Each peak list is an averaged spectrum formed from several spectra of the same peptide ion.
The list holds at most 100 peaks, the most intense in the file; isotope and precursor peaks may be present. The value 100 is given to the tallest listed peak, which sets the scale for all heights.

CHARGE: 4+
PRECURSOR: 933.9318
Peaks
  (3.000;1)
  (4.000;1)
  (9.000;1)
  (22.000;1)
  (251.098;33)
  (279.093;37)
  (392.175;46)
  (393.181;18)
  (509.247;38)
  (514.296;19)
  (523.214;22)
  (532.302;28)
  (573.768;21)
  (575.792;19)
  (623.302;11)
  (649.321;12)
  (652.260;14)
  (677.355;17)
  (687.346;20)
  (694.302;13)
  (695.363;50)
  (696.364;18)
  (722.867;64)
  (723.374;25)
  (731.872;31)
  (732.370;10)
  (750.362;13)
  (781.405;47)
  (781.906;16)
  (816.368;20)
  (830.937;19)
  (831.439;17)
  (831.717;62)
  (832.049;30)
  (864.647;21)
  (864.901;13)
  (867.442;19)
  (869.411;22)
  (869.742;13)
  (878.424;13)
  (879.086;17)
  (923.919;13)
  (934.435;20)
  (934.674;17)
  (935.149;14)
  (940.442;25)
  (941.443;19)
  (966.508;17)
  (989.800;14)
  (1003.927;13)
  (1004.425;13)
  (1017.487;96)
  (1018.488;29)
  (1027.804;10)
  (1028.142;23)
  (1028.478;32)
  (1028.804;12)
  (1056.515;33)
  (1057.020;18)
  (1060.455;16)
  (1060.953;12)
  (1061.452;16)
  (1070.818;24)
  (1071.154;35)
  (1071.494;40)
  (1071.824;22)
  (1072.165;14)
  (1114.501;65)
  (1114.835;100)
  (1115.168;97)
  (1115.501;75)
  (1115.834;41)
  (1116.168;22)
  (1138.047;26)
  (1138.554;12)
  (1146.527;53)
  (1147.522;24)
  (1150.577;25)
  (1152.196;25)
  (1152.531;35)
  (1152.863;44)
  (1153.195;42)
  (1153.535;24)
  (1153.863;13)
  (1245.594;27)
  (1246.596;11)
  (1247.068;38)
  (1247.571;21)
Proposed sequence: DYIMEDSPSHIVLLNC(cam)DVC(cam)SSFPLPDMLEAHK
Probability: 90%
Also possible: nothing close
Modified residues: carbamidomethylation on C16 and carbamidomethylation on C19
Intensity explained: 44%
Backbone bonds with an ion: 10 of 31
Order not shown by the fragments: D1-Y2, D6-V12, N15-V18, C19-S21, P23-L24, P25-K32
Marked peaks: 251.098 = a_2+, 279.093 = b_2+, 392.175 = b_3+, 393.181 = b_3+ 13C, 523.214 = b_4+, 575.792 = y_10++, 649.321 = y_11++, 652.260 = b_5+, 694.302 = b_12++, 816.368 = y_14++, 940.442 = y_8+, 941.443 = y_8+ 13C, 1027.804 = y_27+++, 1028.142 = y_27+++ 13C, 1028.478 = y_27+++ 13C2, 1028.804 = y_27+++ 13C3, 1060.455 = y_18++, 1060.953 = y_18++ 13C, 1061.452 = y_18++ 13C2, 1070.818 = y_28+++, 1071.154 = y_28+++ 13C, 1071.494 = y_28+++ 13C2, 1071.824 = y_28+++ 13C3, 1114.501 = y_29+++, 1114.835 = y_29+++ 13C, 1115.168 = y_29+++ 13C2, 1115.501 = y_29+++ 13C3, 1150.577 = y_10+, 1152.196 = y_30+++, 1152.531 = y_30+++ 13C, 1152.863 = y_30+++ 13C2, 1153.195 = y_30+++ 13C3

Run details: Taxon: Zea mays. Acquired with CID fragmentation.